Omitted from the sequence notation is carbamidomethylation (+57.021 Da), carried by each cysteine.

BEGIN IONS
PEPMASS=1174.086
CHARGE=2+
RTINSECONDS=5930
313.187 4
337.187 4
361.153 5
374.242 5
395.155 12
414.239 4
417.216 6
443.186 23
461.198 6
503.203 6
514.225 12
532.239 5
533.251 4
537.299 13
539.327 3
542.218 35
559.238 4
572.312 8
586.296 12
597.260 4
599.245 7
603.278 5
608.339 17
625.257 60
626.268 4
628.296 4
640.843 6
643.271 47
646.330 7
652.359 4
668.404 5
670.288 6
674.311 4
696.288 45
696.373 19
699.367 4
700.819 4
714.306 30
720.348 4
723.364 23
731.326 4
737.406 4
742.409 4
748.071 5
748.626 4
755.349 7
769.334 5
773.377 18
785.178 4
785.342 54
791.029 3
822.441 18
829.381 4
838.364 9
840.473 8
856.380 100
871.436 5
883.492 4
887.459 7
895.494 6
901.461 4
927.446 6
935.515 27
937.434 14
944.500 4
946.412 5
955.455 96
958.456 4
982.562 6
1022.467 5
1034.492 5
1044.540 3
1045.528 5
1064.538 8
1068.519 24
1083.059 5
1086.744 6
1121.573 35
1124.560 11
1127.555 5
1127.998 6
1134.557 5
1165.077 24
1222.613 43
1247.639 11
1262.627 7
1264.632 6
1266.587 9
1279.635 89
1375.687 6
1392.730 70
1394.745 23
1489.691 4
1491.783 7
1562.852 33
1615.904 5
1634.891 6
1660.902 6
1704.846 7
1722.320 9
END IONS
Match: [Gln->pyro-Glu]-QAPDFTAAAVLGTGEIVDAYNLK
Certainty: very high
Elemental formula: C106H163N25O35 | Calculated monoisotopic mass: 2346.1743 Da | Explained intensity: 70% | Backbone bonds with an ion: 17 of 22 | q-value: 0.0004 | Precursor neutral mass: 2346.157 Da | Order not fixed by the main ion series: Q1-A2, P3-D4, G14-E15, N21-K23
Ion assignments: 856.380 -> b9, 955.455 -> b10, 1279.635 -> y12, 1392.730 -> y13, 625.257 -> b6-H2O, 785.342 -> b8, 643.271 -> b6, 696.288 -> b7-H2O, 1222.613 -> y11, 542.218 -> b5, 1121.573 -> y10, 1562.852 -> y15, 714.306 -> b7, 935.515 -> y8, 1165.077 -> parent-H2O(2+), 1068.519 -> b11, 723.364 -> y6, 822.441 -> y7, 608.339 -> y5, 937.434 -> b10-H2O, 537.299 -> y4, 514.225 -> a5, 395.155 -> b4, 838.364 -> b9-H2O, 1266.587 -> b14-NH3, 1491.783 -> y14, 1262.627 -> y12-NH3, 1375.687 -> y13-NH3, 461.198 -> internal PDFT, 1083.059 -> y21(2+), 603.278 -> internal PDFTAA, 374.242 -> y3, 532.239 -> internal PDFTA, 737.406 -> y14-H2O(2+), 313.187 -> internal AAAV

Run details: Proteolytic enzyme: trypsin. Source instrument: timsTOF Pro.